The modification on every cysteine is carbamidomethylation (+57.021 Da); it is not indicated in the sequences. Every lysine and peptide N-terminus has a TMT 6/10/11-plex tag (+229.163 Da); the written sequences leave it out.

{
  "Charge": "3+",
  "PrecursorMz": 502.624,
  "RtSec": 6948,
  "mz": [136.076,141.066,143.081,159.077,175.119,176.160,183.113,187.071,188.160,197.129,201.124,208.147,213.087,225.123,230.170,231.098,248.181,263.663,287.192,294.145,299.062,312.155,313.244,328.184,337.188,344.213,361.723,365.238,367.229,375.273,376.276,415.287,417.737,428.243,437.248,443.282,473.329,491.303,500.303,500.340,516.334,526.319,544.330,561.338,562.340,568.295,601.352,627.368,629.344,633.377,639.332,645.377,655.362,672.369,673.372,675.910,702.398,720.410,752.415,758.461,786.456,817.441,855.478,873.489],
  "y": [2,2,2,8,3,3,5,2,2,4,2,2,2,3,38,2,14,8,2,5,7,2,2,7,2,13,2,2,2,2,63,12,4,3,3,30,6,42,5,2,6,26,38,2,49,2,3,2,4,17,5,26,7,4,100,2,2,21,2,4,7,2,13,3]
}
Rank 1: GGVTEISAADK (99%)
Modifications: only the fixed ones; Chemical formula: C59[13C]8H114N14[15N]2O22; Calculated monoisotopic mass: 1504.8503 Da; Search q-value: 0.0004; Organism: Homo sapiens; Precursor neutral mass: 1504.850 Da; Residues the ladder does not order: none
Peak identities:
141.066 internal SA-H2O
143.081 internal AA
159.077 internal SA
183.113 internal VT-H2O
187.071 internal AD
201.124 internal VT
213.087 internal TE-H2O
230.170 whole tag
231.098 internal TE
287.192 b1
344.213 b2
376.276 y1
415.287 a3
443.282 b3
491.303 y2
516.334 a4
526.319 b4-H2O
544.330 b4
562.340 y3
633.377 y4
645.377 a5
655.362 b5-H2O
673.372 b5
702.398 y5-H2O
720.410 y5
758.461 a6
786.456 b6
855.478 b7-H2O
873.489 b7

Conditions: The sample was obtained from Homo sapiens. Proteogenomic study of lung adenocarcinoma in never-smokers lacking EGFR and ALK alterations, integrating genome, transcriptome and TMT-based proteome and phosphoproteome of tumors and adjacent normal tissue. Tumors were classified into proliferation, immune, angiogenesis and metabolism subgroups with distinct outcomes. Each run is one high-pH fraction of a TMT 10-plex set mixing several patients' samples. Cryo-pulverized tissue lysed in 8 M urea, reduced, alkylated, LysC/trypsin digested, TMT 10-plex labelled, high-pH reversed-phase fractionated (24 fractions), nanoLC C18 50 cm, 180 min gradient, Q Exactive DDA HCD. Digest: trypsin. Measured on Q Exactive (HCD).